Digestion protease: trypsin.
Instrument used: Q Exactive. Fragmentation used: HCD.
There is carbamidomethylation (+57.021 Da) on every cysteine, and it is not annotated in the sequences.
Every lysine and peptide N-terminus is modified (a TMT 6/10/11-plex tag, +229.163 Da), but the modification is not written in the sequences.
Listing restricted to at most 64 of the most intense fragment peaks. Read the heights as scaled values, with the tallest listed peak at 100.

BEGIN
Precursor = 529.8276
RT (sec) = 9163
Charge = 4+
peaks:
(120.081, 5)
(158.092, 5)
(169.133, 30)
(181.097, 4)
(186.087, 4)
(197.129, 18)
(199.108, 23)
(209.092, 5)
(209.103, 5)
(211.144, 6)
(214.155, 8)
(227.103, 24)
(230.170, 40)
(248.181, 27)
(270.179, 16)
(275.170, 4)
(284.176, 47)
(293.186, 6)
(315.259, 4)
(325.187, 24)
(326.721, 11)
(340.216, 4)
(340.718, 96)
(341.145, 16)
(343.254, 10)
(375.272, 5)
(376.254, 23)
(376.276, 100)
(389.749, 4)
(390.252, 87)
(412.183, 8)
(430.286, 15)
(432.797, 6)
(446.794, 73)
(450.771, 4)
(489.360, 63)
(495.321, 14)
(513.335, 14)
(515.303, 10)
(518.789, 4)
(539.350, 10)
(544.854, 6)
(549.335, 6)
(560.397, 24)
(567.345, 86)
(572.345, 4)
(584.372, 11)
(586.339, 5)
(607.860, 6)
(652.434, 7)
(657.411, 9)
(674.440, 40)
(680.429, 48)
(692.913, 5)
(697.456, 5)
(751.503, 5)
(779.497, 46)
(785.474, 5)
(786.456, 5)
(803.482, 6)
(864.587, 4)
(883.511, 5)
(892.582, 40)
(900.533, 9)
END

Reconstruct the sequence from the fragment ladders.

With m/z 529.8276 and charge 4+, the precursor has a neutral mass of 2115.281 Da.

y ladder (C-terminus first), start = water + proton (19.018):
y1 376.276: +357.258 = K(+229.16)
y2 489.360: +113.084 = L/I
y3 560.397: +71.037 = A
y4 674.440: +114.043 = N
y5 803.482: +129.042 = E
y6 900.533: +97.051 = P
Whole peptide (MH+) minus the last y ion: 1215.76 = residues not identified by this step

b-ion ladder, read starting at the N-terminus, from a single proton (1.007):
b1 343.254: +342.247 = L/I with the terminal +229.16
b2 430.286: +87.032 = S
b3 567.345: +137.059 = H
b4 680.429: +113.084 = L/I
b5 779.497: +99.068 = V
b6 892.582: +113.085 = L/I

Given the precursor mass, the b ion at 892.582 and the y ion at 900.533 break bonds that are 324.18 apart: residues not identified by this step

Combined: LSHLVL[324.18]PENALK. These steps give only the mass of each gap. Leu and Ile weigh the same, so both are written L.

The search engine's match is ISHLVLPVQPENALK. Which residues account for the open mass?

The gap of 324.18 is PVQ, calculated 324.180.
The peptide's calculated mass is 2115.282 Da.

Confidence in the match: 0.99
Explained peaks: 376.276 y1 | 489.360 y2 | 560.397 y3 | 674.440 y4 | 803.482 y5 | 900.533 y6 | 450.771 y6 2+ | 343.254 b1 | 430.286 b2 | 567.345 b3 | 284.176 b3 2+ | 680.429 b4 | 340.718 b4 2+ | 779.497 b5 | 390.252 b5 2+ | 892.582 b6 | 446.794 b6 2+ | 495.321 b7 2+ | 544.854 b8 2+ | 657.411 b10 2+ | 785.474 y5-H2O | 786.456 y5-NH3 | 883.511 y6-NH3 | 549.335 b3-H2O | 275.170 b3-H2O 2+ | 315.259 a1 | 539.350 a3 | 652.434 a4 | 751.503 a5 | 864.587 a6 | 158.092 NA-CO internal | 169.133 PV-CO internal | 186.087 NA internal | 197.129 PV internal | 199.108 PE-CO internal | 209.092 PE-H2O internal | 211.144 LP internal | 227.103 PE internal | 325.187 PVQ internal | 341.145 PEN internal | 412.183 PENA internal | 230.170 intact tag